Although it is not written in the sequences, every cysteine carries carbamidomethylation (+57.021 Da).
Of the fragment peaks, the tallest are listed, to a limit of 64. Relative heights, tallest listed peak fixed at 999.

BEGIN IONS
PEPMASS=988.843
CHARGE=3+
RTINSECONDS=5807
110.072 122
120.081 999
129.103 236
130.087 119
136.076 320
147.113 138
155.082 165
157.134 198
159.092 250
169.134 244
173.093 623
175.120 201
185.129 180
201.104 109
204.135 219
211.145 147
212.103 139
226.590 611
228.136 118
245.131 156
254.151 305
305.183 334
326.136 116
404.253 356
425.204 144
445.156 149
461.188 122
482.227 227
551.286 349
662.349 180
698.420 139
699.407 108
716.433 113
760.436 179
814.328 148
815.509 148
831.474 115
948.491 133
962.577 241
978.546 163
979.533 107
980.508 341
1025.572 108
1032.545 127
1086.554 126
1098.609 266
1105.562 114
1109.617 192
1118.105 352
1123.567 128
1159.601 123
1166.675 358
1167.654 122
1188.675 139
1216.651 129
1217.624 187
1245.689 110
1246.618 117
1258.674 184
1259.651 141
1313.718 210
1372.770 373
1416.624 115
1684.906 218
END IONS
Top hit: (+27.99)-EAPVGFTPPQLDPNTPSPIFAGSTGGLLR (confidence 0.40)
Measured neutral mass: 2963.507 Da
Assignments: imm F (120.08), y14 (1372.77), y22(2+) (1118.11), int. PPQLD (551.29), int. PVG (254.15), b5 (482.23), y17 (1684.91), y1 (175.12), y13-NH3 (1258.67), y8 (760.44), y10 (978.55), b4 (425.20), y12 (1188.68), y19-NH3(2+) (948.49), y23-H2O(2+) (1159.60), int. GGL (228.14), b3 (326.14), y9 (831.47)

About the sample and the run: The sample comes from Arabidopsis thaliana. The sample: strain: Col-0; genotype: wild type; treatment: 15N metabolic labelling. The proteins had been digested by trypsin. Instrument: Orbitrap Exploris 240, HCD.